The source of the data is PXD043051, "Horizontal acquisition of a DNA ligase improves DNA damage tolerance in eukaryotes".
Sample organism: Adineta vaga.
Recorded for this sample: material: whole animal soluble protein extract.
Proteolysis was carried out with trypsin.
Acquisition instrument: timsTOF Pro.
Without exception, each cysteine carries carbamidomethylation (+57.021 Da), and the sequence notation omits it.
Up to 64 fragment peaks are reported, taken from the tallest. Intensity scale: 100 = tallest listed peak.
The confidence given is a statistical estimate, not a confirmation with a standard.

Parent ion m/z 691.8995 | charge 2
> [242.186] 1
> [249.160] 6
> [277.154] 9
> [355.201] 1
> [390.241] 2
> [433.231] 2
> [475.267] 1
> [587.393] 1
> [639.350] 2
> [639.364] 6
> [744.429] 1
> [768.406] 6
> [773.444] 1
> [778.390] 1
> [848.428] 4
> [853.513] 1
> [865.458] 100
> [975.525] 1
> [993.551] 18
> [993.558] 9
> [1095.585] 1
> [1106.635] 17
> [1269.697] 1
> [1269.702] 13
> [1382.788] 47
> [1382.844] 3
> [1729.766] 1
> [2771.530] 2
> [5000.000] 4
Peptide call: IYIKPEFFGIR
Certainty: 99%
Modified residues: none | Elemental formula: C69H103N15O15 | Theoretical neutral mass: 1381.7758 Da | Precursor error: +6.2 ppm | Share of listed intensity explained: 84% | Bonds covered: 7 of 10 | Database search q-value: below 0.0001 | Order not fixed by the main ion series: F7-G9, I10-R11
Annotation: 865.458 -> y7, 1382.788 -> parent, 993.551 -> y8, 1106.635 -> y9, 277.154 -> b2, 639.364 -> y5, 249.160 -> a2, 768.406 -> y6, 848.428 -> y7-NH3, 390.241 -> b3, 433.231 -> y7(2+), 1095.585 -> b9, 1269.697 -> y10, 242.186 -> internal IK, 744.429 -> b6, 475.267 -> y4-NH3